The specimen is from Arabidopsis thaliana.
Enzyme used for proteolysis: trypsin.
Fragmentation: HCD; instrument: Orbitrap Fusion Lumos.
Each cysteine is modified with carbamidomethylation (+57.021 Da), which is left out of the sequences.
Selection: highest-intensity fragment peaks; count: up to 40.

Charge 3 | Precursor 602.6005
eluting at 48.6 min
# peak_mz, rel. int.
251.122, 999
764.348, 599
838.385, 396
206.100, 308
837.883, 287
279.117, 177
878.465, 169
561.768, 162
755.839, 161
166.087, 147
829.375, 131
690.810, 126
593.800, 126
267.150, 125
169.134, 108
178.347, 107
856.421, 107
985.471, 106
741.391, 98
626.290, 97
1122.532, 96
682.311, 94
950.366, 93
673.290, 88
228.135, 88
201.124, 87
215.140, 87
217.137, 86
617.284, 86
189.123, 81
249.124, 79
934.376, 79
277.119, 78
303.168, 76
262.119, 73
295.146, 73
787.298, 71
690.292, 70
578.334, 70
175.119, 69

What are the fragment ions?
189.123 [y2 +GL] | 303.168 [y3 +N] | 578.334 [y5 +KF] | 741.391 [y6 +Y] | 856.421 [y7 +D] | 985.471 [y8 +E] | 1122.532 [y9 +H] | 561.768 [y9(2+)] | 626.290 [y10(2+) +E] | 690.810 [y11(2+) +E] | 764.348 [y12(2+) +F] | 837.883 [y13(2+) +F] | 279.117 [b2 +MF] | 950.366 [b7] | 617.284 [y10-H2O(2+)] | 755.839 [y12-NH3(2+)] | 829.375 [y13-NH3(2+)] | 251.122 [a2] | 249.124 [internal FE-CO] | 262.119 [internal FN] | 267.150 [internal FF-CO] | 277.119 [internal FE] | 295.146 [internal FF] | 838.385 [y13(2+)+i]

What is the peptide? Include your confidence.
MFFEEHEDYKFNGL (prob. 99%)

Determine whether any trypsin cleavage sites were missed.
Missed sites: 1, after K10.

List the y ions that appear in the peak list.
y2, y3, y5, y6, y7, y8, y9, y10, y11, y12 and y13.